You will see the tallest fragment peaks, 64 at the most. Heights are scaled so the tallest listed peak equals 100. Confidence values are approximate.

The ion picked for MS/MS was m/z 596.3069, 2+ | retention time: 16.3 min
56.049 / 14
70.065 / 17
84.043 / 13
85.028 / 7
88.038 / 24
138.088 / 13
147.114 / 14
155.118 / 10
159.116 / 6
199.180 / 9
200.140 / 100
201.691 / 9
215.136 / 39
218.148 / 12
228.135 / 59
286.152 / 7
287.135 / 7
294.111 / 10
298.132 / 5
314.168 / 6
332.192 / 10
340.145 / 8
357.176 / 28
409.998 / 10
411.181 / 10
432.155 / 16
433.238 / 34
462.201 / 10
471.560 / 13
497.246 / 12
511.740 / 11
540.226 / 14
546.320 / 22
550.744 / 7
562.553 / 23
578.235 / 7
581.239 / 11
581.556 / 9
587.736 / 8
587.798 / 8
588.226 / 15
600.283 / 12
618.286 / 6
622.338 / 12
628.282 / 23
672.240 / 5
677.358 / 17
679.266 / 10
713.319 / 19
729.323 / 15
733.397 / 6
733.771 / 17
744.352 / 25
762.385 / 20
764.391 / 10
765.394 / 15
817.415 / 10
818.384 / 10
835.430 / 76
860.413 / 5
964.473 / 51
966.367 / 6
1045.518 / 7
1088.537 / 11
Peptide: NLEASMITNAK (99%)
Matched intensity: 53% | Residues the ladder does not order: N1-L2
Labelled peaks: 147.114: y1 | 218.148: y2 | 332.192: y3 | 433.238: y4 | 546.320: y5 | 677.358: y6 | 764.391: y7 | 835.430: y8 | 964.473: y9 | 228.135: b2 | 357.176: b3 | 860.413: b8 | 817.415: y8-H2O | 340.145: b3-NH3 | 411.181: b4-NH3 | 628.282: b6-H2O | 200.140: a2 | 587.798: precursor-NH3 2+ | 215.136: int(IT) | 287.135: int(TNA) | 314.168: int(LEA) | 84.043: imm(E-H2O)

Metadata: Peptides were produced with trypsin as the protease. Peptides were fragmented with CID.